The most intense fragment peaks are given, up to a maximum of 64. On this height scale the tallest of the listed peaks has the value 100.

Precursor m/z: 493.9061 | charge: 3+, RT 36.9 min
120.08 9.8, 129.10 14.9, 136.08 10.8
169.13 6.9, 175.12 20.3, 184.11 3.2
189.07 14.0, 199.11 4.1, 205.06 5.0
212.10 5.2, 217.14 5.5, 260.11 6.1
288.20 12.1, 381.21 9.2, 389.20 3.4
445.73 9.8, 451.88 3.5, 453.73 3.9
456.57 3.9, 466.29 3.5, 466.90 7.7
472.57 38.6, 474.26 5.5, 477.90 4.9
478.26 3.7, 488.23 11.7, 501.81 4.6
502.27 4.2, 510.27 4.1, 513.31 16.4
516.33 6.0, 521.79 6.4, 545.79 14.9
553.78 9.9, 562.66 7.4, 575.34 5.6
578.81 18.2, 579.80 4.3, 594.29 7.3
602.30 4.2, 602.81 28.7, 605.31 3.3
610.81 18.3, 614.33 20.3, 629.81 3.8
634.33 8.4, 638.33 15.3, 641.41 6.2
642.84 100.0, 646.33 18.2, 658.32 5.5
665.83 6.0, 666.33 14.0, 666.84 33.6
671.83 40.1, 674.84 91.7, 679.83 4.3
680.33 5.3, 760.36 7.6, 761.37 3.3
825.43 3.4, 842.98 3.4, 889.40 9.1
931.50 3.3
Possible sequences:
  MGANSLERM[+15.9949]GLER (65%)
  M[+15.9949]GANSLERMGLER (35%)
Localization is not certain.
Source protein: Heterogeneous nuclear ribonucleoprotein M (HNRNPM, P52272)
Position in protein: 571-583
Species: Homo sapiens
Assignments (best match):
y1: 175.12
y4: 474.26
y6++: 389.20
y7++: 453.73
y8++: 510.27
y9++: 553.78
y10++: 610.81
y11++: 646.33
y12++: 674.84
b2: 189.07
b3: 260.11
y9-CH4SO++: 521.79
y10-CH4SO++: 578.81
y10-NH3++: 602.30
y11-CH4SO++: 614.33
y12-CH4SO++: 642.84
y12-H2O++: 665.83
y12-NH3++: 666.33
p-CH4SO+++: 472.57
p-NH3+++: 488.23

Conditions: Material from Homo sapiens was analysed. Sample details: strain: HAP1; material: cells; genotype: ADO knockout, transfected with JUNB-FLAG plasmid; health: chronic myelogenous leukemia derived cell line; treatment: non-targeting control siRNA; dose: 25 nM siRNA; medium: IMDM; extract: JUNB-FLAG immunoprecipitation (Flag-Trap), Arg-C digest. The mass spectrometer used was Orbitrap Eclipse, with HCD as the fragmentation method.